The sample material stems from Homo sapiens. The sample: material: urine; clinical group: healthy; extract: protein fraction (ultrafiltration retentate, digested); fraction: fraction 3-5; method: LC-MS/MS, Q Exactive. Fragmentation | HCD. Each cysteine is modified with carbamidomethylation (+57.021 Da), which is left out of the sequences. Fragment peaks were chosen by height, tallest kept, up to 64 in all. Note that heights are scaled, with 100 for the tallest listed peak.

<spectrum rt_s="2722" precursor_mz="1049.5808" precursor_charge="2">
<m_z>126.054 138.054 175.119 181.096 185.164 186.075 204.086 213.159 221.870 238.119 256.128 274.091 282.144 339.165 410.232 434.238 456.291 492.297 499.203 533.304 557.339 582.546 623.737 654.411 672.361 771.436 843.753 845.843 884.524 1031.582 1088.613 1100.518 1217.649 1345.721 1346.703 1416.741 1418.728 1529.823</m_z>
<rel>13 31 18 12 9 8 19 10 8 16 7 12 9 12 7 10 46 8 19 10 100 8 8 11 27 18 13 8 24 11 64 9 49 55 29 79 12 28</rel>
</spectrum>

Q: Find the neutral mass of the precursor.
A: In daltons, 2097.147, from (m/z − 1.00728) × 2.

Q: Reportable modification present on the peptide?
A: No, none.

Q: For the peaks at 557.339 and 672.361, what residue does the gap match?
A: The spacing comes out at 115.022. That corresponds to aspartate (D), residue mass 115.027.

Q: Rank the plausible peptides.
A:
1. LVGPTTLAQEGFLVDTPLAR 99%

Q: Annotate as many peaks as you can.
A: y1 (175.119); a2 (185.164); b2 (213.159); int. GPT-H2O (238.119); int. GPT (256.128); y4 (456.291); y5 (557.339); y6 (672.361); y7 (771.436); y8 (884.524); y9 (1031.582); y10 (1088.613); y11 (1217.649); y12 (1345.721); y13 (1416.741); y14 (1529.823)

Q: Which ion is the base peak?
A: m/z 557.339 is due to y5, that is, the last 5 residues (TPLAR), charge 1+.